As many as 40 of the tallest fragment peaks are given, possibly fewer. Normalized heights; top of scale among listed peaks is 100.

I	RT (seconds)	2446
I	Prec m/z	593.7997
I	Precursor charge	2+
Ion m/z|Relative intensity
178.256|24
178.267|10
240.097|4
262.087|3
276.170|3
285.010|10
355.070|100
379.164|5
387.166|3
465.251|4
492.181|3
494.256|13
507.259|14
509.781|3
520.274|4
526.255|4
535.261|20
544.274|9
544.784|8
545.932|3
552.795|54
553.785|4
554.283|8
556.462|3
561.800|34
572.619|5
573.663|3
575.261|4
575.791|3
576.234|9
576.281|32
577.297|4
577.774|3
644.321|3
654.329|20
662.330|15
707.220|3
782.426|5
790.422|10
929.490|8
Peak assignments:
240.097	b2-H2O
379.164	y3
387.166	b3-H2O
465.251	y7²⁺
507.259	y4
526.255	b8-H2O²⁺
535.261	b8²⁺
561.800	p-CH4SO²⁺
654.329	y5
662.330	b5-H2O
782.426	y6
790.422	b6-H2O
929.490	y7
Peptide: EQFKFKNM(+15.99)V (confidence 99%)
Formula: C54H83N13O15S; Share of listed intensity explained: 31%; Bonds covered: 6 of 8; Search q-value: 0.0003; Taxon: Homo sapiens; Observed mass: 1185.585 Da; Residues whose order the peaks leave open: E1-Q2, N7-M8

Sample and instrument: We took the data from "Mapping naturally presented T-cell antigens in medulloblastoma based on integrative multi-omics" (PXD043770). Biological source: Homo sapiens. Sample conditions: material: brain tumor tissue; clinical group: medulloblastoma; extract: HLA class I immunoprecipitation (W6/32). Measurement was carried out with no protease digestion. Setup: Orbitrap Fusion Lumos, CID.